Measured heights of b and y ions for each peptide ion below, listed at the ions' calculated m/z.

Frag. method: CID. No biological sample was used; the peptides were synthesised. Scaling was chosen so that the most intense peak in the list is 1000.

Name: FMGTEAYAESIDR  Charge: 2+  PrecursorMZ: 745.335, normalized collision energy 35
853.405;1000 = y7+
1211.554;815 = y11+
690.342;750 = y6+
924.442;727 = y8+
619.305;582 = y5+
1053.485;406 = y9+
490.262;397 = y4+
637.265;129 = b6+
671.801;118 = y12++
1000.408;111 = b9+
800.328;111 = b7+
1154.532;104 = y10+
279.116;96 = b2+
566.228;95 = b5+
871.365;91 = b8+
403.230;64 = y3+
290.146;60 = y2+
437.185;59 = b4+
606.281;44 = y11++
1315.551;41 = b12+
336.138;36 = b3+
1087.440;27 = b10+
1200.524;20 = b11+
1342.594;14 = y12+
577.770;7 = y10++
527.246;7 = y9++
427.206;2 = y7++
345.674;1 = y6++

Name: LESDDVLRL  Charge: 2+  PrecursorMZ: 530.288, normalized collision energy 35
817.441;1000 = y7+
464.740;441 = b8++
243.134;355 = b2+
401.287;139 = y3+
288.203;121 = y2+
615.382;81 = y5+
730.409;75 = y6+
500.355;74 = y4+
946.484;47 = y8+
659.288;46 = b6+
772.372;44 = b7+
928.473;38 = b8+
330.166;36 = b3+
560.220;34 = b5+
445.193;33 = b4+
473.746;15 = y8++
409.224;10 = y7++
365.708;1 = y6++
308.195;1 = y5++

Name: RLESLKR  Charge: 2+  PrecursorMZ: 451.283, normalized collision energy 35
727.446;1000 = b6+
175.119;529 = y1+
503.330;190 = y4+
399.235;150 = b3+
745.457;142 = y6+
373.232;112 = y6++
599.351;93 = b5+
632.373;89 = y5+
416.298;73 = y3+
486.267;46 = b4+
270.192;30 = b2+
364.227;23 = b6++
303.214;20 = y2+
316.690;15 = y5++
252.169;2 = y4++

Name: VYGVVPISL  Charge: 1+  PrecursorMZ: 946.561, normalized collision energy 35
429.271;1000 = y4+
728.434;276 = b7+
518.297;225 = b5+
815.466;175 = b8+
528.339;134 = y5+
419.229;117 = b4+
684.429;45 = y7+
320.160;34 = b3+
615.350;24 = b6+
847.492;7 = y8+
332.218;7 = y3+
627.408;7 = y6+
263.139;1 = b2+

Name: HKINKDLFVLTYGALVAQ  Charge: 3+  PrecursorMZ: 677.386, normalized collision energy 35
907.022;1000 = b16++
942.541;879 = b17++
857.488;354 = b15++
655.385;52 = b11++
800.946;51 = b14++
218.114;51 = y2+
736.917;47 = b12++
548.319;44 = b9++
765.427;17 = b13++
558.325;16 = y6+
822.436;15 = y8+
317.182;15 = y3+
721.388;11 = y7+
498.785;11 = b8++
935.520;10 = y9+
430.266;10 = y4+
501.303;7 = y5+
621.383;6 = b5+
1095.631;5 = b9+
1208.715;4 = b10+
849.494;4 = b7+
368.709;4 = b6++
1034.588;4 = y10+
425.251;4 = b7++
493.288;3 = b4+
996.562;3 = b8+
882.998;3 = y16++
266.161;3 = b2+
769.435;2 = y14++
311.195;1 = b5++
1181.656;1 = y11+
379.245;1 = b3+
1309.763;1 = b11+
1294.741;1 = y12+
247.148;1 = b4++

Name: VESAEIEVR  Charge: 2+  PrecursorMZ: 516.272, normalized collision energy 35
803.426;1000 = y7+
229.118;316 = b2+
645.357;153 = y5+
274.187;128 = y2+
403.230;119 = y3+
716.394;95 = y6+
629.314;57 = b6+
402.217;51 = y7++
316.150;44 = b3+
758.357;40 = b7+
932.468;30 = y8+
175.119;29 = y1+
387.187;29 = b4+
857.425;28 = b8+
466.738;25 = y8++
358.701;3 = y6++
323.182;3 = y5++

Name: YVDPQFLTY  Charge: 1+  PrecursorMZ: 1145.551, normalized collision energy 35
863.430;1000 = b7+
964.477;881 = b8+
750.346;406 = b6+
768.393;398 = y6+
883.420;134 = y7+
603.277;52 = b5+
543.281;18 = y4+
982.488;16 = y8+
378.166;12 = b3+
671.340;9 = y5+
475.219;4 = b4+
396.213;1 = y3+

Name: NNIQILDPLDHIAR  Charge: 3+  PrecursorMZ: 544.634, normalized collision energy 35
645.862;1000 = y11++
525.291;660 = y9++
702.404;657 = y12++
581.833;415 = y10++
411.235;390 = y7++
637.330;255 = b11++
342.177;254 = b3+
468.749;235 = y8++
229.093;166 = b2+
583.320;76 = b5+
759.425;64 = y13++
470.236;63 = b4+
811.431;52 = b7+
821.463;37 = y7+
696.404;31 = b6+
611.326;22 = y5+
496.299;21 = y4+
724.410;18 = y6+
693.872;17 = b12++
248.653;14 = y4++
359.240;9 = y3+
1049.574;8 = y9+
246.156;8 = y2+
936.490;8 = y8+
729.391;7 = b13++
175.119;5 = y1+
1136.595;3 = b10+
908.484;3 = b8+
1162.658;1 = y10+
180.124;1 = y3++
1290.716;1 = y11+
1021.568;1 = b9+
306.167;1 = y5++

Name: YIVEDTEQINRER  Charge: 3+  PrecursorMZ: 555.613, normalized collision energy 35
694.842;1000 = y11++
645.308;106 = y10++
277.155;80 = b2+
751.384;36 = y12++
580.786;31 = y9++
523.273;12 = y8++
376.223;12 = b3+
850.383;7 = b7+
505.266;5 = b4+
620.293;4 = b5+
408.228;3 = y6++
472.749;3 = y7++
681.338;3 = b11++
745.860;2 = b12++
175.119;1 = y1+
344.198;1 = y5++
287.656;1 = y4++
721.340;1 = b6+
687.390;1 = y5+
304.162;1 = y2+
815.448;1 = y6+
978.441;1 = b8+
574.306;1 = y4+

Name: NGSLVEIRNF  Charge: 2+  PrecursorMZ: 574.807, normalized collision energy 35
678.357;1000 = y5+
777.425;860 = y6+
436.230;530 = y3+
549.314;396 = y4+
869.484;323 = b8+
890.509;316 = y7+
471.256;274 = b5+
492.267;227 = b9++
713.383;216 = b7+
372.188;142 = b4+
280.129;120 = y2+
600.299;118 = b6+
259.104;94 = b3+
977.541;79 = y8+
983.527;56 = b9+
435.246;42 = b8++
489.274;40 = y8++
172.072;36 = b2+
517.785;28 = y9++
445.758;11 = y7++
166.086;11 = y1+
389.216;8 = y6++
1034.563;7 = y9+